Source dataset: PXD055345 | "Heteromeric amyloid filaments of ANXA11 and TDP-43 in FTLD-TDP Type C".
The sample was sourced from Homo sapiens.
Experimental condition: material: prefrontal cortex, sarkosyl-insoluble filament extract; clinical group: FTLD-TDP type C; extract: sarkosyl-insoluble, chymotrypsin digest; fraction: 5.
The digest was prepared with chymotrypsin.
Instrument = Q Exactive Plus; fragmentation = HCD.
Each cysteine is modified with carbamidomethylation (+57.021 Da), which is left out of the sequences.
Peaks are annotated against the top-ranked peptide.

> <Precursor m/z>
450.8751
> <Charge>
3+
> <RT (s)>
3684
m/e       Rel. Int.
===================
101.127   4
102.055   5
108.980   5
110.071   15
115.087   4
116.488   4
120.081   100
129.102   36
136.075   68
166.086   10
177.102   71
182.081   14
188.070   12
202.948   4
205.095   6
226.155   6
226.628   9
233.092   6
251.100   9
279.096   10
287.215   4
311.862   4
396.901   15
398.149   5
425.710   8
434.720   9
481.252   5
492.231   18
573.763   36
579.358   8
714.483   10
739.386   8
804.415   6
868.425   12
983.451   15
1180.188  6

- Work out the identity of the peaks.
  imm(F) 120.081, a2 177.102, imm(Y) 136.075, y8^2+ 573.763, y7^2+ 492.231, y7 983.451, y1 182.081, y6 868.425, internal YD 279.096, internal YD-CO 251.100, y6^2+ 434.720, y4 579.358, y5 739.386, y6-H2O^2+ 425.710, b2 205.095, imm(E) 102.055

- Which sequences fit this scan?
  GFYDECLRKY 99%